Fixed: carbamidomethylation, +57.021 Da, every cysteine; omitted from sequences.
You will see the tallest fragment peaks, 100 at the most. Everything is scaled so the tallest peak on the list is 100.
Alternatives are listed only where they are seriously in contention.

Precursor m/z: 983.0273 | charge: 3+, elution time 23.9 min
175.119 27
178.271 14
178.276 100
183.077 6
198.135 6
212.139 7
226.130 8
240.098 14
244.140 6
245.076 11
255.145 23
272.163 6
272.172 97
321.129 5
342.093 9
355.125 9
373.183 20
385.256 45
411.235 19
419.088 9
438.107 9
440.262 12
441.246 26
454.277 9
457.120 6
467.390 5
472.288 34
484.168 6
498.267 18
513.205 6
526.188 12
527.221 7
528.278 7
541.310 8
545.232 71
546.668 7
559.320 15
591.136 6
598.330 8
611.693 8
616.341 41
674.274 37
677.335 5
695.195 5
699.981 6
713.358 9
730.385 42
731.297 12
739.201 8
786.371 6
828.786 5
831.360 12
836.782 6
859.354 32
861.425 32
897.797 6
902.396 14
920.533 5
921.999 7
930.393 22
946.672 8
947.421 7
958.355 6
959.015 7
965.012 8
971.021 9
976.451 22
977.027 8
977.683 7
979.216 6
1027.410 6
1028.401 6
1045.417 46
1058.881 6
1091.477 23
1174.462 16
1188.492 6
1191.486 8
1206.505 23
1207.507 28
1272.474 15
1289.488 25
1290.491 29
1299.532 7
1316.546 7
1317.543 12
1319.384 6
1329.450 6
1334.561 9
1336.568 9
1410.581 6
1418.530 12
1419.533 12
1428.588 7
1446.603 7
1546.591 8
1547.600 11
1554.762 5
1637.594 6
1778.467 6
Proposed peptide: RS[+79.9663]EGDEGQADDDEQ[+0.9840]QDDDMNGSSLPR
Certainty: possible
Other contenders: RS[+79.9663]EGDEGQ[+0.9840]ADDDEQQDDDMNGSSLPR (unlikely); RS[+79.9663]EGDEGQADDDEQQDDDMNGSSLPR selected as M+1 (unlikely)
The 1 Da shift has two readings: isotope or deamidation.
Protein match: DNA replication licensing factor MCM6 (MCM6, A6ZTY8) | Residues: 205-230 | Species: Saccharomyces cerevisiae | Precursor neutral mass: 2946.060 Da
Assigned peaks (first sequence):
175.119 y1
226.130 b2-98
255.145 y2-17
272.172 y2
385.256 y3
454.277 y4-18
472.288 y4
527.221 b5-98
541.310 y5-18
559.320 y5
598.330 y6-18
616.341 y6
713.358 y7-17
730.385 y7
861.425 y8
976.451 y9
977.027 precursor-18(3+)
1027.410 b10-98
1091.477 y10
1188.492 y11-18
1206.505 y11
1207.507 y11 13C
1316.546 y12-18
1317.543 y12-17
1329.450 b24-18(2+)
1334.561 y12

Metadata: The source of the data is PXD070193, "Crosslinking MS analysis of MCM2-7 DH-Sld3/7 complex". Derived from Saccharomyces cerevisiae. Recorded for this sample: run type: fraction series; material: purified MCM2-7 double hexamer-Sld3/Sld7 protein complex; treatment: BS3 crosslinking; dose: 5 mM BS3; extract: tryptic peptides, size exclusion enriched crosslinked peptides; fraction: SEC fraction 9. Peptides were produced with trypsin as the protease. The spectra were recorded on Orbitrap Fusion Lumos.